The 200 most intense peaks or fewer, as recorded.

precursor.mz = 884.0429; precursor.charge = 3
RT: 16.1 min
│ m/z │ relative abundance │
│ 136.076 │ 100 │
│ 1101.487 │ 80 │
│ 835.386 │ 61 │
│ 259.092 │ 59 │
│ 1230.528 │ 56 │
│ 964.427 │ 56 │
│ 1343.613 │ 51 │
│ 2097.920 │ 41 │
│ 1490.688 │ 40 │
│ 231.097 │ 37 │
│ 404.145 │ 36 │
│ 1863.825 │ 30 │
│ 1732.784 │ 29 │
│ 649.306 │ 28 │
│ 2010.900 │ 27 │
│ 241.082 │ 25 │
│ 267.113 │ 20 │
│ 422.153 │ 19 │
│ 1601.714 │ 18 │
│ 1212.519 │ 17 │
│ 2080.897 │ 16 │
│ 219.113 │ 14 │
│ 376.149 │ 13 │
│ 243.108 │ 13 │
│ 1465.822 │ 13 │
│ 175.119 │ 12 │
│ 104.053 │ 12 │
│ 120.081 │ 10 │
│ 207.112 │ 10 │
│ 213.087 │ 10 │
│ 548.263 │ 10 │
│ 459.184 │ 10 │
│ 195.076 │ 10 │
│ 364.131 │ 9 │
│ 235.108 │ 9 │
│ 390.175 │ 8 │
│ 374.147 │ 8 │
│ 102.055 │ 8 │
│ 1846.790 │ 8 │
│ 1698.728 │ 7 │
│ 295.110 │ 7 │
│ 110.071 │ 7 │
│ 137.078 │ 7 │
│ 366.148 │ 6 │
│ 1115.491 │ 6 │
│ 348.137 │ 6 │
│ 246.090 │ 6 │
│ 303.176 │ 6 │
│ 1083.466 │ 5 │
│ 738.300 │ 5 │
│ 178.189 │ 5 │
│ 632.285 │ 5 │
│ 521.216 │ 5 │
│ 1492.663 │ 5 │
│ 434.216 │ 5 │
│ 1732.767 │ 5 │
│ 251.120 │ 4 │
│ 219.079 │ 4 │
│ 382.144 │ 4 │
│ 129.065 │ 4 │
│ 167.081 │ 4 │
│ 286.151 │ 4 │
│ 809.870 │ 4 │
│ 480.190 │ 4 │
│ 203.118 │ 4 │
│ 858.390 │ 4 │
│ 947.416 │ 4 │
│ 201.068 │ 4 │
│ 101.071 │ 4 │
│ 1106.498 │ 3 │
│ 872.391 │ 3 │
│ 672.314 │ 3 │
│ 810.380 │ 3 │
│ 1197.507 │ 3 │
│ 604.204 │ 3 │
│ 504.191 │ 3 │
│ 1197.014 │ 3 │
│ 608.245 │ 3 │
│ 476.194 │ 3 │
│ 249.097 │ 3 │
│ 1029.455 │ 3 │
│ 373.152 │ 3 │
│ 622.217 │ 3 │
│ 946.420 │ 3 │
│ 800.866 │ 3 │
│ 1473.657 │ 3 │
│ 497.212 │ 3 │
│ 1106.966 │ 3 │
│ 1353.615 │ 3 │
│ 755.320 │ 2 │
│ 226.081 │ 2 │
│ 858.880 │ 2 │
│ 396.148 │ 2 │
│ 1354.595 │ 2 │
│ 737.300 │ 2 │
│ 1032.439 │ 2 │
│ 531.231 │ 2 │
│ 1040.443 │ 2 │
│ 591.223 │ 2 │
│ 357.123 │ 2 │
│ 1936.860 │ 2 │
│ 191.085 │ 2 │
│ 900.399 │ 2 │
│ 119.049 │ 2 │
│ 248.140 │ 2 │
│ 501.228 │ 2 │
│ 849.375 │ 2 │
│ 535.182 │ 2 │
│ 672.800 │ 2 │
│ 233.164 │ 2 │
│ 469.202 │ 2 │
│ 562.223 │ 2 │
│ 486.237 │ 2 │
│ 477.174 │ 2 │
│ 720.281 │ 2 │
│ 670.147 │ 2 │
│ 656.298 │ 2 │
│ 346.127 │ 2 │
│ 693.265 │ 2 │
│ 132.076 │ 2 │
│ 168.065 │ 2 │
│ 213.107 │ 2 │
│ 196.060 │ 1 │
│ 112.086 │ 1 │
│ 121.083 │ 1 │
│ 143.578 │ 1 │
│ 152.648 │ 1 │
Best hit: EEYMSFMNQFLEHEWTNMQR [99%]
Mods: none
Mass error: -0.7 ppm
Share of listed intensity explained: 82%
Bonds covered: 18 of 19
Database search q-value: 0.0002
Stretches of unproven order: none
Interpreted peaks:
ion	m/z
Q immonium	101.071
a1	102.055
M immonium	104.053
H immonium	110.071
R-NH3 immonium	112.086
F immonium	120.081
F immonium iso1	121.083
Y immonium	136.076
Y immonium iso1	137.078
y2-NH3++	143.578
y1	175.119
int MS-CO	191.085
int MS-H2O	201.068
int SF-CO	207.112
int MS	219.079
a2	231.097
int SF	235.108
b2-H2O	241.082
int NQ	243.108
int MN	246.090
b2	259.092
int YM-CO	267.113
y2-NH3	286.151
int YM	295.110
y2	303.176
int MSF-H2O	348.137
int YMS-H2O	364.131
int MSF	366.148
int MNQ	374.147
int YMS	382.144
int NQF	390.175
int EHE	396.148
b3-H2O	404.145
b3	422.153
y3	434.216
int SFMN	480.190
int FMNQ	521.216
y4-NH3	531.231
b4-H2O	535.182
y4	548.263
b5-H2O	622.217
y5-NH3	632.285
y5	649.306
y10++	672.314
y12-H2O++	800.866
y12++	809.870
y6	835.386
y13-NH3++	858.390
y7-H2O	946.420
y7	964.427
y8-H2O	1083.466
y8	1101.487
y9-H2O	1212.519
y9	1230.528
y10	1343.613
y11-NH3	1473.657
y11	1490.688
y12-NH3	1601.714
y13	1732.784
y14-NH3	1846.790
y14	1863.825
y15	2010.900
y16-NH3	2080.897
y16	2097.920

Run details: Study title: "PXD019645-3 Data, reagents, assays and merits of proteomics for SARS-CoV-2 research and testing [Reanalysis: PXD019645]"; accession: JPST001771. Experimental condition: material: cells. Enzyme: trypsin. Acquisition instrument: Orbitrap Fusion Lumos.